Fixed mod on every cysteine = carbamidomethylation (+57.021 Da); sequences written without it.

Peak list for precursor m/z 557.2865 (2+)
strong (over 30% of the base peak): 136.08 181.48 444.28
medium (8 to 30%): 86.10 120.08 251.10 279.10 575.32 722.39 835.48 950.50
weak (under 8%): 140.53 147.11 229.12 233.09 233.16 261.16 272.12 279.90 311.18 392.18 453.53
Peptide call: YDLFMPSLK (medium, 75%) or YDIFMPSLK (very low, 25%)
Ion assignments, taking the likeliest candidate: 147.11 (y1); 444.28 (y4); 575.32 (y5); 722.39 (y6); 835.48 (y7); 950.50 (y8); 279.10 (b2); 392.18 (b3); 251.10 (a2); 229.12 (int(DL)); 233.16 (int(LF-28)); 261.16 (int(LF)); 86.10 (L/I immonium); 120.08 (F immonium); 136.08 (Y immonium)

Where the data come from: Organism: Homo sapiens. Sample conditions: strain: HEK293T; material: cells; genotype: overexpression of FLAG-tagged LARS; extract: anti-FLAG affinity purification, in-gel digest of LARS band. Enzyme: trypsin. The measurements were made on Orbitrap Eclipse.